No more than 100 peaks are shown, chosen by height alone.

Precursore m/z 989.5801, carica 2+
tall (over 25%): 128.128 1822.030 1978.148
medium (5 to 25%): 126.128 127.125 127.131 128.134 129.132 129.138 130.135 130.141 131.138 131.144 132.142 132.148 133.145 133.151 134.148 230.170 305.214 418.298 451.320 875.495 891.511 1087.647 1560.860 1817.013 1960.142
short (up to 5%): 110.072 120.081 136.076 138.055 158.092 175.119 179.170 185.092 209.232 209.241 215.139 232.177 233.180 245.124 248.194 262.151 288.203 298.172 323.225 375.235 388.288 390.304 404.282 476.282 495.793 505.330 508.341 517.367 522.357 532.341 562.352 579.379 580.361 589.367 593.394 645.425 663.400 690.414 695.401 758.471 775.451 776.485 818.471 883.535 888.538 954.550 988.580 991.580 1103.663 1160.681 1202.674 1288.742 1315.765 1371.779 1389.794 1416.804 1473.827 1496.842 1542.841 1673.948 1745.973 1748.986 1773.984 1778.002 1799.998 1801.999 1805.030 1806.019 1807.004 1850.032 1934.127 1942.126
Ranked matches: {"(+304.21)-LSGTIDVIGQTITISR": "99%"}
Calculated mass: 1977.1431 Da
Protein match: Pre-mRNA 3'-end-processing factor FIP1 (FIP1L1, A0A9F5MZK5)
Residues: 234-249
Taxon: Python bivittatus
Observed mass: 1977.146 Da
Explained peaks: 1978.148 [p]; 128.128 [tag reporter]; 132.148 [tag reporter]; 131.138 [tag reporter]; 134.148 [tag reporter]; 133.145 [tag reporter]; 129.132 [tag reporter]; 129.138 [tag reporter]; 133.151 [tag reporter]; 128.134 [tag reporter]; 127.125 [tag reporter]; 132.142 [tag reporter]; 130.135 [tag reporter]; 130.141 [tag reporter]; 131.144 [tag reporter]; 127.131 [tag reporter]; 1087.647 [y10]; 126.128 [tag reporter]; 418.298 [b1]; 1560.860 [y15]; 891.511 [b6]; 305.214 [whole tag]; 875.495 [y8]; 1202.674 [y11]; 1473.827 [y14]; 390.304 [a1]; 175.119 [y1]; 505.330 [b2]; 1103.663 [b8]; 663.400 [b4]; 1315.765 [y12]; 262.151 [y2]; 776.485 [b5]; 562.352 [b3]; 1416.804 [y13]; 476.282 [y4]; 690.414 [y6]; 1371.779 [b11-H2O]; 245.124 [y2-NH3]; 589.367 [y5]; 1542.841 [y15-H2O]; 1288.742 [b10]; 1160.681 [b9]; 375.235 [y3]; 758.471 [b5-H2O]; 158.092 [y1-NH3]; 818.471 [y7]; 1389.794 [b11]

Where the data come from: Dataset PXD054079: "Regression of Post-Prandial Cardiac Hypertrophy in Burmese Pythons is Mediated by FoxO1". Species sampled: Python bivittatus. Sample conditions: material: heart ventricle tissue; mixed: pooled feeding timepoints (TMT multiplex). The proteins had been digested by trypsin. What were the spectra measured on? Q Exactive HF-X. Multiply charged fragments may be listed at their singly charged m/z, since the data were charge-deconvoluted.